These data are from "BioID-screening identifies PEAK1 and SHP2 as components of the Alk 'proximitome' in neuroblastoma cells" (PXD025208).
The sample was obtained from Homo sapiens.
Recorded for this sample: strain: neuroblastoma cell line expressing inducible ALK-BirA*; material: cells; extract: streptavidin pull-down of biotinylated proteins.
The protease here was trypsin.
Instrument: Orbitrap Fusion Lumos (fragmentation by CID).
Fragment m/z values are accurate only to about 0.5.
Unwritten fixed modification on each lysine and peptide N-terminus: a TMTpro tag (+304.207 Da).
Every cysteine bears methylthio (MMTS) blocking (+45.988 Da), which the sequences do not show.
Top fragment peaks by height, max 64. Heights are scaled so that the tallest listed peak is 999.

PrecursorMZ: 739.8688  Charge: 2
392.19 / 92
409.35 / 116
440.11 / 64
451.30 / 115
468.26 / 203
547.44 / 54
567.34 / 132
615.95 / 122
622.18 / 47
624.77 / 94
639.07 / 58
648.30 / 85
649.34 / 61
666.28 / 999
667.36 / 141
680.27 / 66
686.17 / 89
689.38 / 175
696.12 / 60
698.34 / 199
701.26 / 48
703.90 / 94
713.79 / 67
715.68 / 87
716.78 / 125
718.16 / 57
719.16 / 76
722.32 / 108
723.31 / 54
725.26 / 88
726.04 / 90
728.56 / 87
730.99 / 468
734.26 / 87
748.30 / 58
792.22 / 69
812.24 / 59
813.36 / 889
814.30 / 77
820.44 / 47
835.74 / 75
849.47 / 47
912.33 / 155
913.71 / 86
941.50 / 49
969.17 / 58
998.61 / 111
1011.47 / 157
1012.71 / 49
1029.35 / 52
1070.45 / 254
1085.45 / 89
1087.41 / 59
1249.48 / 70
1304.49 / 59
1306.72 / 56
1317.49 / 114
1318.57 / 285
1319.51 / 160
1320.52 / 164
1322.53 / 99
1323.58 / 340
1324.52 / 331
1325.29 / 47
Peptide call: YVMDQEFSR, secure
Molecular formula: C59[13C]7H100N14[15N]2O20S
Explained intensity: 47%
Bonds covered: 7 of 8
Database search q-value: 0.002
Source protein: Disks large homolog 5 (DLG5, Q8TDM6)
Order not fixed by the main ion series: F7-S8
Interpreted peaks: 392.19 y3-NH3, 440.11 a1, 468.26 b1, 567.34 b2, 648.30 y5-H2O, 666.28 y5, 667.36 y5 isotope, 680.27 b3-H2O, 698.34 b3, 730.99 prec-H2O 2+, 813.36 b4, 814.30 b4 isotope, 912.33 y7, 941.50 b5, 1011.47 y8, 1070.45 b6, 1304.49 b8